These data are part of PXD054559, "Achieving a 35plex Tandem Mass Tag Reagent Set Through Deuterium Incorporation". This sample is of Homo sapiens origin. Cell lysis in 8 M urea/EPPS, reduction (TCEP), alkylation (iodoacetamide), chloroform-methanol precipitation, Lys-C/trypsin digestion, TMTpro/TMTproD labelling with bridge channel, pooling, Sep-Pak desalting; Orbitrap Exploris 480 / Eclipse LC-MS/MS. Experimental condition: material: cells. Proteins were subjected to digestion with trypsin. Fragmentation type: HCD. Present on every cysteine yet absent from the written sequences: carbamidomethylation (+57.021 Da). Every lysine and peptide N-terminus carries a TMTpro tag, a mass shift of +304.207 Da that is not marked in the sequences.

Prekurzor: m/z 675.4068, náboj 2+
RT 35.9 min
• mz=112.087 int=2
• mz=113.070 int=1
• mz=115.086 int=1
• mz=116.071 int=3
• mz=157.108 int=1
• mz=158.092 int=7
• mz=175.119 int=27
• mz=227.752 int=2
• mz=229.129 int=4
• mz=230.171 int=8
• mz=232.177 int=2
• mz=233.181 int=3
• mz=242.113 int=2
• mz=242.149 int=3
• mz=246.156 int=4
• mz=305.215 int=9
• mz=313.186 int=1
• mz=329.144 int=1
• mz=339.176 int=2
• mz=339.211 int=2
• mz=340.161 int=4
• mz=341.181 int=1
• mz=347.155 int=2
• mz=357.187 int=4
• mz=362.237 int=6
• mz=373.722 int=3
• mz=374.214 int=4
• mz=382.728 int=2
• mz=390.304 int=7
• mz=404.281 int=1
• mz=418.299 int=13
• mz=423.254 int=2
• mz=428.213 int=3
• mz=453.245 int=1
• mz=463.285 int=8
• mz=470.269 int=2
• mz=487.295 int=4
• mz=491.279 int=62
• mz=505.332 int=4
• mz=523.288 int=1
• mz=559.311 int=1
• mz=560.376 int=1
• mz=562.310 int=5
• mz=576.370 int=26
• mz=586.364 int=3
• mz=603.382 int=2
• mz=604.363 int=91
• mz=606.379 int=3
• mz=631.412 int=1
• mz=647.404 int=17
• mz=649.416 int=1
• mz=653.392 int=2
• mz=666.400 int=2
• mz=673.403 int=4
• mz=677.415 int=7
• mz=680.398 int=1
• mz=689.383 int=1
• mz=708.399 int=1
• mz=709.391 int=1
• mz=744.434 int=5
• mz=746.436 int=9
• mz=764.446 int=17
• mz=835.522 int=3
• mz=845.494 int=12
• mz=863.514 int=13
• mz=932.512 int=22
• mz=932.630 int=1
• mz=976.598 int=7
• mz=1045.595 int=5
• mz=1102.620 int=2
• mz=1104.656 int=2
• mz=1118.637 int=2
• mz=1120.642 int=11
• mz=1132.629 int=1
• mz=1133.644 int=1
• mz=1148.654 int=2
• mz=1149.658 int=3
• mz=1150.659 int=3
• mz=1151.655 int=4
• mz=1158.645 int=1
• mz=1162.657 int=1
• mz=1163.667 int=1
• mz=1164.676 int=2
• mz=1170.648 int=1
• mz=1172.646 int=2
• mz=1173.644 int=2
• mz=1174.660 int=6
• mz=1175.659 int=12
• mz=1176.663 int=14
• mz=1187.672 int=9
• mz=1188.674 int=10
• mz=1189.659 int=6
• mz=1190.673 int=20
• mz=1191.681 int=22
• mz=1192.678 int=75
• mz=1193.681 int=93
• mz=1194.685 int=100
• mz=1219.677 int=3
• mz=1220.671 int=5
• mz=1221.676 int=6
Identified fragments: 175.119 -> y(1), 246.156 -> y(2), 374.214 -> y(3), 487.295 -> y(4), 586.364 -> y(5), 673.403 -> y(6), 744.434 -> y(7), 932.512 -> y(9), 418.299 -> b(1), 505.332 -> b(2), 606.379 -> b(3), 677.415 -> b(4), 764.446 -> b(5), 863.514 -> b(6), 976.598 -> b(7), 1104.656 -> b(8), 157.108 -> y(1)-H2O, 158.092 -> y(1)-NH3, 229.129 -> y(2)-NH3, 357.187 -> y(3)-NH3, 470.269 -> y(4)-NH3, 746.436 -> b(5)-H2O, 390.304 -> a(1), 649.416 -> a(4), 835.522 -> a(6), 666.400 -> prec-H2O++, 313.186 -> int. IQA, 347.155 -> int. STAS, 112.087 -> imm. R-NH3, 305.215 -> whole tag
Interpretation: LSTASVIQAR (99%)
Modified residues: only the fixed ones; Elemental formula: C52[13C]7H105N15[15N]2O18; Mass error: -0.6 ppm; Share of listed intensity explained: 21%; Cleavages seen: 9 of 9; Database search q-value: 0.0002; From protein: Hypermethylated in cancer 2 protein (HIC2, Q96JB3); Precursor neutral mass: 1348.799 Da